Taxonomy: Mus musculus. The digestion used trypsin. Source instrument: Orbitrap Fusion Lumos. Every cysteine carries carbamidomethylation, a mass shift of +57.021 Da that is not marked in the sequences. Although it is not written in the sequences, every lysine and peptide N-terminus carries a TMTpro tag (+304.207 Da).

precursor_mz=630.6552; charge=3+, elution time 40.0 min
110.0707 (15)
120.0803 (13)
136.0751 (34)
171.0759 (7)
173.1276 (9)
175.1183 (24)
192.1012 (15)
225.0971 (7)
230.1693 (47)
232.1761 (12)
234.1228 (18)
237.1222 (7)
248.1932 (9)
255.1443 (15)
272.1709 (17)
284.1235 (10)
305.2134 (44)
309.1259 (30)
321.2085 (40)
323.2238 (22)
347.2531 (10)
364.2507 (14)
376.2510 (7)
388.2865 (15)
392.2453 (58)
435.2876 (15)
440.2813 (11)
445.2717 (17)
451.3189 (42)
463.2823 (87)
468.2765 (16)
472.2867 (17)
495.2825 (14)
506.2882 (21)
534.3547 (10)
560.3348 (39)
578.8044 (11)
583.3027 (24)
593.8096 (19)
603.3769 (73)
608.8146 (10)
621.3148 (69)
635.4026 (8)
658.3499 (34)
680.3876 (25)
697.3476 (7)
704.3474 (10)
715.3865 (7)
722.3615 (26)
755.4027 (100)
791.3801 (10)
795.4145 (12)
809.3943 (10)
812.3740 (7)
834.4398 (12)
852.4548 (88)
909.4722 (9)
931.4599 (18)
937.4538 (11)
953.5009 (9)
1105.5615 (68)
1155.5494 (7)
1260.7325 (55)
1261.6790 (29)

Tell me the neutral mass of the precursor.
Neutral mass: 1888.944 Da; formula: (m/z − 1.00728) × 3.

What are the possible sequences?
SNDTSQTPPGETVPR
Conf.: almost certain
Next best: n/a

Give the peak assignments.
175.1183 y1, 272.1709 y2, 472.2867 y4, 658.3499 y6, 755.4027 y7, 852.4548 y8, 953.5009 y9, 392.2453 b1, 506.2882 b2, 621.3148 b3, 722.3615 b4, 809.3943 b5, 937.4538 b6, 255.1443 y2-NH3, 834.4398 y8-H2O, 704.3474 b4-H2O, 791.3801 b5-H2O, 364.2507 a1, 284.1235 int(PGE), 305.2134 whole tag